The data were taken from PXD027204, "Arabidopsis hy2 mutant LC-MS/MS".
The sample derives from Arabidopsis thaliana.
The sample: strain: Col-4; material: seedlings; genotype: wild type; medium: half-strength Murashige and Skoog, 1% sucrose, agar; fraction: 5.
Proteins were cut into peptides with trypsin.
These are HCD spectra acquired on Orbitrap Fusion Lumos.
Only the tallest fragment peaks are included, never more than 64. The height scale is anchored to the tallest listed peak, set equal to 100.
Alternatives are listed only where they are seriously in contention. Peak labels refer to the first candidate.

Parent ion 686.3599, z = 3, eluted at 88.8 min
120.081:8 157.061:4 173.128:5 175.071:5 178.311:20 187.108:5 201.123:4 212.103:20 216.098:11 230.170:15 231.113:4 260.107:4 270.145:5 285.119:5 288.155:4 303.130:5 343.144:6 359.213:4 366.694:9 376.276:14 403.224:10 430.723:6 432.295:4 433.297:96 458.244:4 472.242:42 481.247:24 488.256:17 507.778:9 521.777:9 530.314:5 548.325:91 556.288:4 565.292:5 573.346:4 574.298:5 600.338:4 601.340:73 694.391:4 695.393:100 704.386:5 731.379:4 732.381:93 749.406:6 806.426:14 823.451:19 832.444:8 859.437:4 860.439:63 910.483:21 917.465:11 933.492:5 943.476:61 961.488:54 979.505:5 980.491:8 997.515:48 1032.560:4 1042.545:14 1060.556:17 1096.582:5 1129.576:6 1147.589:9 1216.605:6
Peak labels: 376.276 y1, 433.297 y2, 548.325 y3, 695.393 y4, 823.451 y5, 910.483 y6, 997.515 y7, 1096.582 y8, 359.213 b1, 488.256 b2, 601.340 b3, 732.381 b4, 860.439 b5, 961.488 b6, 1060.556 b7, 1147.589 b8, 530.314 y3-H2O, 806.426 y5-NH3, 403.224 y5-H2O++, 979.505 y7-H2O, 980.491 y7-NH3, 943.476 b6-H2O, 1042.545 b7-H2O, 1129.576 b8-H2O, 1216.605 b9-H2O, 573.346 a3, 704.386 a4, 832.444 a5, 933.492 a6, 1032.560 a7, 157.061 int SS-H2O, 173.128 int TV-CO, 175.071 int SS, 187.108 int VS, 201.123 int TV, 216.098 int SQ, 260.107 int MQ, 270.145 int TVS-H2O, 285.119 int SSQ-H2O, 288.155 int TVS, 303.130 int SSQ, 120.081 imm(F), 230.170 cleaved tag
Potential peptides: {"(tmt)-EELMQTVSSQFDGK(tmt)": "near certain"}
Bonds covered: 13 of 13; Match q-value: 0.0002; Residues whose order the peaks leave open: none